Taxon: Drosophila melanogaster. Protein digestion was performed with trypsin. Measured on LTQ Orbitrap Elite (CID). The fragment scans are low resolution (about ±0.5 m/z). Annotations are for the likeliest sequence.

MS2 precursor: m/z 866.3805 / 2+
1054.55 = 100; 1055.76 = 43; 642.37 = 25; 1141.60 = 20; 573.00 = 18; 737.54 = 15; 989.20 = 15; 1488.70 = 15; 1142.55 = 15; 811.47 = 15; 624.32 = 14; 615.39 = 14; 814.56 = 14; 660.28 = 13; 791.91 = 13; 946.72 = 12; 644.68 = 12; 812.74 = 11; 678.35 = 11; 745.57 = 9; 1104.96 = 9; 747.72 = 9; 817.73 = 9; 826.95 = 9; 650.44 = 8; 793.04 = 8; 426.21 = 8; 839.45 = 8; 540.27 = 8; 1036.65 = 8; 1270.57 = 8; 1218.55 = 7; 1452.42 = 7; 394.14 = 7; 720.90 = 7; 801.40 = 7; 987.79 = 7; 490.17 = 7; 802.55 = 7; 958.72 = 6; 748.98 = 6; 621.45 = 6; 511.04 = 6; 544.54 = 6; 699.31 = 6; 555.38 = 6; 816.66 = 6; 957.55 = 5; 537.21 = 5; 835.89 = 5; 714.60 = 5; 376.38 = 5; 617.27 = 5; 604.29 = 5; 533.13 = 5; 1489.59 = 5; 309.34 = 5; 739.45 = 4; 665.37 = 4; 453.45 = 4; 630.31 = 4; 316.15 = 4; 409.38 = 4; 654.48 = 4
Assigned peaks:
* 745.57 = y6
* 957.55 = y8 +PD
* 1054.55 = y9 +P
* 1141.60 = y10 +S
* 1270.57 = y11 +E
* 678.35 = b7
* 1488.70 = b14
* 1036.65 = y9-H2O
* 660.28 = b7-H2O
* 650.44 = a7
* 1142.55 = y10 13C
* 1489.59 = b14 13C
Proposed peptide: TTDGSESPPDTEK[Formyl]DPK
Confidence: 70%
Other candidates: TTDGSESPPDT[Formyl]EKDPK, probability 15%